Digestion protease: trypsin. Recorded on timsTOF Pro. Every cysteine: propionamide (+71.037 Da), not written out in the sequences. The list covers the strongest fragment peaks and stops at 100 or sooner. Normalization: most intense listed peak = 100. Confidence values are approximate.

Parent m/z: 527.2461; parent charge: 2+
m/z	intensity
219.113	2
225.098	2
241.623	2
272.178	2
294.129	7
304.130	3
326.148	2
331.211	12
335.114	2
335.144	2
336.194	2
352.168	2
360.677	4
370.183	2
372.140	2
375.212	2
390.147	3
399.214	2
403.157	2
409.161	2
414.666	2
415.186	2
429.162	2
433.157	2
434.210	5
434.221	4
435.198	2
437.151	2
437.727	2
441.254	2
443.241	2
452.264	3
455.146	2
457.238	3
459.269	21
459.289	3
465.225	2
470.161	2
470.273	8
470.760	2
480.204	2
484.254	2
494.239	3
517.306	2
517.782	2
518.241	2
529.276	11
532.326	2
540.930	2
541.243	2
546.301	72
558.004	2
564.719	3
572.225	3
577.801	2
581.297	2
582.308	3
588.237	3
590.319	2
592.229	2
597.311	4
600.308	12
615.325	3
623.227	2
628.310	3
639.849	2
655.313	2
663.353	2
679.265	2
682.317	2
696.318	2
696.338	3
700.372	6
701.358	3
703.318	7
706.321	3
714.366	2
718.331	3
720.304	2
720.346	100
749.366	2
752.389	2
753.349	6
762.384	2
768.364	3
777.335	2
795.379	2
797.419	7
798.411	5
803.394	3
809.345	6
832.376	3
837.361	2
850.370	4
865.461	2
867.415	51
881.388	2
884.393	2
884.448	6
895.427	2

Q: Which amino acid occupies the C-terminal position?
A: Arginine (R).

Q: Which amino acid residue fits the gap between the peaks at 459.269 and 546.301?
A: Observed 87.032, residue mass 87.032, matched to serine (S).

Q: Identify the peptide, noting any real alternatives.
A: GEFCSQGVR [0.99]

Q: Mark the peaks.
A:
720.346	y6
546.301	y5
867.415	y7
459.269	y4
331.211	y3
529.276	y5-17
703.318	y6-17
434.210	y7^2
360.677	y6^2
390.147	int(CSQ)
518.241	parent-18^2
441.254	y4-18
352.168	y6-17^2

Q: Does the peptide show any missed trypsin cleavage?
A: Count: 0.